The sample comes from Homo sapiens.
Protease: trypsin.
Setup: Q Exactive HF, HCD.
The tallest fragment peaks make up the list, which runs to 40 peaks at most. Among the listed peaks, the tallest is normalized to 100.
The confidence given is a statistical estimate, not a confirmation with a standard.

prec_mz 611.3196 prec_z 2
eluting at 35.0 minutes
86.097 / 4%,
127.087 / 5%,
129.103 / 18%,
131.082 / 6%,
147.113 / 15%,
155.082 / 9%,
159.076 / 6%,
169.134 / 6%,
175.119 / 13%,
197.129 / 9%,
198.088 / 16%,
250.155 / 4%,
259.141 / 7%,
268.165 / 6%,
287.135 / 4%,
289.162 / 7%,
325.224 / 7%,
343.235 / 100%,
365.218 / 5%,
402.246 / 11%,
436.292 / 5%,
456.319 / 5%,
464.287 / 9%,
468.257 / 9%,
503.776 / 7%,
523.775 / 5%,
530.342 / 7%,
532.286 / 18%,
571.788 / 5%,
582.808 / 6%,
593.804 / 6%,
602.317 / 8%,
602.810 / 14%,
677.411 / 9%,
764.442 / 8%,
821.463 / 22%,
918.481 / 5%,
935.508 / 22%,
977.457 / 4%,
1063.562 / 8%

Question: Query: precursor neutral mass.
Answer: The neutral mass is 1220.625 Da, from (m/z − 1.00728) × 2.

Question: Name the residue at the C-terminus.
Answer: Arginine, symbol R.

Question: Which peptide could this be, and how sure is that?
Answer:
- GTGANGSFKLNR (0.99)

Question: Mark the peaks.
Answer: 175.119: y1; 289.162: y2; 402.246: y3; 530.342: y4; 677.411: y5; 764.442: y6; 821.463: y7; 935.508: y8; 468.257: y8^2+; 503.776: y9^2+; 1063.562: y10; 532.286: y10^2+; 582.808: y11^2+; 159.076: b2; 287.135: b4; 918.481: y8-NH3; 523.775: y10-NH3^2+; 198.088: b3-H2O; 131.082: a2; 259.141: a4; 602.317: prec-H2O^2+; 602.810: prec-NH3^2+; 86.097: immonium L/I